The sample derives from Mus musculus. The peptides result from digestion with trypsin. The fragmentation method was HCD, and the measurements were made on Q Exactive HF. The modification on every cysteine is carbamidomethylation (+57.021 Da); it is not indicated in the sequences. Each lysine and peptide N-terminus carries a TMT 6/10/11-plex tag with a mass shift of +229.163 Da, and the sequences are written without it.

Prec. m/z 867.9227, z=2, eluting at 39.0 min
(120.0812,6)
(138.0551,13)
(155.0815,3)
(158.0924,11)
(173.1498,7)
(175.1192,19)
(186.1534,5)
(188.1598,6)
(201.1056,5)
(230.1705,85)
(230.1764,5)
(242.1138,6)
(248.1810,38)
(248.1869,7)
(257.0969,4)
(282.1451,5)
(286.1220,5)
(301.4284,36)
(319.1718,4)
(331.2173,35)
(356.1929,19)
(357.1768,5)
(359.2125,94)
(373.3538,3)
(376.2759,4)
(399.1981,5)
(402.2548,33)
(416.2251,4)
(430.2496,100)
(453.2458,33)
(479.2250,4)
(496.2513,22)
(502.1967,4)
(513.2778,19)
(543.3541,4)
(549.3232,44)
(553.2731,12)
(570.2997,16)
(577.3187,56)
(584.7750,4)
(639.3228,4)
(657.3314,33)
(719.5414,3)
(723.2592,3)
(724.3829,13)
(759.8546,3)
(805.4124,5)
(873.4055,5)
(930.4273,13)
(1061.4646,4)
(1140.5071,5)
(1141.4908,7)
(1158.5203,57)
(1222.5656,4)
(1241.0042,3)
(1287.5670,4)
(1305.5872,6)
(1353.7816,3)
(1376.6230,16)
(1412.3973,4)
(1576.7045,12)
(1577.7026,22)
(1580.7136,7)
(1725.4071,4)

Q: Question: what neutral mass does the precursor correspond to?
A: The calculation (m/z − 1.00728) × 2 returns 1733.831 Da.

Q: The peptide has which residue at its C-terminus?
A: That is arginine (R).

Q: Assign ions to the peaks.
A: y1 175.12 | y3 319.17 | y4 416.23 | y5 513.28 | y6 570.30 | y7 657.33 | y9 873.41 | y10 930.43 | y11 1061.46 | y12 1158.52 | y13 1305.59 | y14 1376.62 | b1 359.21 | b2 430.25 | b3 577.32 | b5 805.41 | b10 1222.57 | y1-NH3 158.09 | y4-NH3 399.20 | y5-NH3 496.25 | y6-NH3 553.27 | y7-H2O 639.32 | y12-H2O 1140.51 | y12-NH3 1141.49 | y13-H2O 1287.57 | a1 331.22 | a2 402.25 | a3 549.32 | int(GP) 155.08 | int(SGP) 242.11 | int(PPS) 282.15 | int(PMG) 286.12 | int(PMGSE) 502.20 | immonium F 120.08 | cleaved tag 230.17

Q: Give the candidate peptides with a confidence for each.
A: EAFPMGSESGPPSGR (prob. 99%)

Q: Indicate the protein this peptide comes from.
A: Splicing regulator ARVCF (Arvcf, P98203), residues 236 to 250.

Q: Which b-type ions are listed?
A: b1, b2, b3, b5 and b10.

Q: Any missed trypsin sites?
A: It has none.

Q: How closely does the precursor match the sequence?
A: Calculation gives m/z 867.9196, hence an error of +3.6 ppm.